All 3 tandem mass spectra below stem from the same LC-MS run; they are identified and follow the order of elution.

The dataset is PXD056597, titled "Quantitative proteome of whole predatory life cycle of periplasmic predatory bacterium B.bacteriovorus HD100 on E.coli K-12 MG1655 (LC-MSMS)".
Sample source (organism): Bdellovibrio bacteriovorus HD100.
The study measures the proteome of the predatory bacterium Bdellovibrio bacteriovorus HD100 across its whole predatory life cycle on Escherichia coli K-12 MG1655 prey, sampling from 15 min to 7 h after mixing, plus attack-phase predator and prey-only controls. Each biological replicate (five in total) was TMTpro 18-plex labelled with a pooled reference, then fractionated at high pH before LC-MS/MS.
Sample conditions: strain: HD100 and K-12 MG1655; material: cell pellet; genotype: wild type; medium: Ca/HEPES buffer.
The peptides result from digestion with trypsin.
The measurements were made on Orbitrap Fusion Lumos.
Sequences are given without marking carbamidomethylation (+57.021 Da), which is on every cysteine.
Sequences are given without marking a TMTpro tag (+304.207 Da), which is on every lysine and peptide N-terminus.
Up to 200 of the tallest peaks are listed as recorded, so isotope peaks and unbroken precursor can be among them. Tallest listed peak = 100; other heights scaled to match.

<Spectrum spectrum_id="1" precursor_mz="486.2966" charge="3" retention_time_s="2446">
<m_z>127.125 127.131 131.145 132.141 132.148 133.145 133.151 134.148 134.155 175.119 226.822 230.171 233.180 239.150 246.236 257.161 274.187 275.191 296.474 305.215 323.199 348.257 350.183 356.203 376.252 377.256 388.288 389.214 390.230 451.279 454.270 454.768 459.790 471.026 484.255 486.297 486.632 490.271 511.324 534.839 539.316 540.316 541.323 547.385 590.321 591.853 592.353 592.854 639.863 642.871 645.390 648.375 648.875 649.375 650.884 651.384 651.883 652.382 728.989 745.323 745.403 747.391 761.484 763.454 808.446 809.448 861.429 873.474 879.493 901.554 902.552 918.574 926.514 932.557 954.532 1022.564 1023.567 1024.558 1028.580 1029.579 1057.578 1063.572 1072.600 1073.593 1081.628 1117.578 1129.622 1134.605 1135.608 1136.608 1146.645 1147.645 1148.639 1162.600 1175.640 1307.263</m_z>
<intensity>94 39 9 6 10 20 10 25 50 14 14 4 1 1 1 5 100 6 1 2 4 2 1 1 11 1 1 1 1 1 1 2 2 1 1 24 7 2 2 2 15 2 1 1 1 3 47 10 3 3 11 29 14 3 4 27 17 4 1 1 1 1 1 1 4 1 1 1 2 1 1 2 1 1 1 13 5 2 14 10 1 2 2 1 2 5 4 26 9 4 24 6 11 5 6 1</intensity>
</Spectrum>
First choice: AYPKDVR
Confidence in the match: near certain, 99%
Modified residues: only the fixed ones
Theoretical neutral mass: 1455.8695 Da
Bond coverage: 5 of 6
Taxon: Bdellovibrio bacteriovorus
Fragment annotation: reporter at 127.125, reporter at 127.131, reporter at 131.145, reporter at 132.141, reporter at 132.148, reporter at 133.145, reporter at 133.151, reporter at 134.148, reporter at 134.155, y1 at 175.119, y2-NH3 at 257.161, y2 at 274.187, y2 isotope at 275.191, tag ion at 305.215, a1 at 348.257, b1 at 376.252, b1 isotope at 377.256, y3 at 389.214, y5-NH3²⁺ at 451.279, y5²⁺ at 459.790, precursor³⁺ at 486.297, precursor³⁺ isotope at 486.632, a2 at 511.324, b4²⁺ at 534.839, b2 at 539.316, b2 isotope at 540.316, b2 2nd isotope at 541.323, b5²⁺ at 592.353, b5²⁺ isotope at 592.854, int PKD at 645.390, y5 at 918.574, y6 at 1081.628

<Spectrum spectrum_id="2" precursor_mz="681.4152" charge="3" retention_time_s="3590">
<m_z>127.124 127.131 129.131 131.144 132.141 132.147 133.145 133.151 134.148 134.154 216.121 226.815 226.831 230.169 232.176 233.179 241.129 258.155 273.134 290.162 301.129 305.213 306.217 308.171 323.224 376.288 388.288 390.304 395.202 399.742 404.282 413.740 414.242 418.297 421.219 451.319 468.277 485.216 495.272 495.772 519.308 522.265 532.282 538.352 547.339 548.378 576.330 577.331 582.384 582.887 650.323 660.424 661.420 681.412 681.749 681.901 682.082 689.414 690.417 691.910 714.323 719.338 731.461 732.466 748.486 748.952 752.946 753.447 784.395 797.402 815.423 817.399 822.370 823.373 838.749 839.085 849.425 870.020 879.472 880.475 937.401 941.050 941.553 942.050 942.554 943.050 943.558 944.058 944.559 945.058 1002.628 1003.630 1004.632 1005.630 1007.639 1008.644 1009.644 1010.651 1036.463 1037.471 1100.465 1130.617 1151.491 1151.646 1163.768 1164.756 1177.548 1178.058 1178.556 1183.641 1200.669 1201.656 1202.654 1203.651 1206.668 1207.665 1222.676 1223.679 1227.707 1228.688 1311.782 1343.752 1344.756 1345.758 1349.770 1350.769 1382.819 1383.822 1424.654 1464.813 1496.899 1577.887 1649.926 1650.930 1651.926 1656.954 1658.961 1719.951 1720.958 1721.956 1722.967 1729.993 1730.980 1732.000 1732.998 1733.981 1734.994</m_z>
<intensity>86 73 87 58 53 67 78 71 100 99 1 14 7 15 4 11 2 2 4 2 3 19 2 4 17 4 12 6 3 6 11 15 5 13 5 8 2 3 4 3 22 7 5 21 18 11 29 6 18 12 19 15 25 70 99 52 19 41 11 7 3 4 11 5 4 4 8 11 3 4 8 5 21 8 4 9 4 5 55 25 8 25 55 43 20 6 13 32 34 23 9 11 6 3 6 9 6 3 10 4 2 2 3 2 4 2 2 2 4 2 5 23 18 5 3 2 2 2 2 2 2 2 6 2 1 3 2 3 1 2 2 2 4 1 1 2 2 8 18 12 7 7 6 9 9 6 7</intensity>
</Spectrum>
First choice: LEIAKPEDSK
Confidence in the match: near certain, 99%
Modified residues: only the fixed ones
Theoretical neutral mass: 2041.2241 Da
Bond coverage: 7 of 9
Taxon: Bdellovibrio bacteriovorus
Fragment annotation: reporter at 127.124, reporter at 127.131, reporter at 129.131, reporter at 131.144, reporter at 132.141, reporter at 132.147, reporter at 133.145, reporter at 133.151, reporter at 134.148, reporter at 134.154, tag ion at 305.213, tag ion isotope at 306.217, a1 at 390.304, b1 at 418.297, y1 at 451.319, y2 at 538.352, b2 at 547.339, b5²⁺ at 582.384, b5²⁺ isotope at 582.887, b3 at 660.424, precursor³⁺ at 681.412, precursor³⁺ isotope at 681.749, precursor³⁺ 2nd isotope at 682.082, y7²⁺ at 691.910, b4 at 731.461, b4 isotope at 732.466, b8²⁺ at 752.946, b8²⁺ isotope at 753.447, y5 at 879.472, y5 isotope at 880.475, b5 at 1163.768, y6 at 1311.782, y7 at 1382.819, y7 isotope at 1383.822

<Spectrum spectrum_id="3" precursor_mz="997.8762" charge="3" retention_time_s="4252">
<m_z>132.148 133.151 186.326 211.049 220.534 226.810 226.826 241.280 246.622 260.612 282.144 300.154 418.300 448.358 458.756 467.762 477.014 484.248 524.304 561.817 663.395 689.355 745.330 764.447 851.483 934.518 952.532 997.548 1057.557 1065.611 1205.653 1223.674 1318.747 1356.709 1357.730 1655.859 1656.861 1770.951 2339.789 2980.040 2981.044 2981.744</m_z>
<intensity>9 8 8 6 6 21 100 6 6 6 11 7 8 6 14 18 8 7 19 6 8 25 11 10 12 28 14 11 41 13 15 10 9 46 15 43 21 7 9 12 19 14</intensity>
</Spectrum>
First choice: ISGTTSTIGTLPTTPTTPGTIPSGVSSR
Confidence in the match: very likely, 90%
Modified residues: only the fixed ones
Theoretical neutral mass: 2990.6097 Da
Bond coverage: 11 of 27
Taxon: Bdellovibrio bacteriovorus
Fragment annotation: reporter at 132.148, reporter at 133.151, int PTT-H2O at 282.144, int PTT at 300.154, b1 at 418.300, b4 at 663.395, y7 at 689.355, b5 at 764.447, b6 at 851.483, b7-H2O at 934.518, b7 at 952.532, y11 at 1057.557, b8 at 1065.611, b10-H2O at 1205.653, b10 at 1223.674, b11-H2O at 1318.747, y14 at 1356.709, y17 at 1655.859, y17 isotope at 1656.861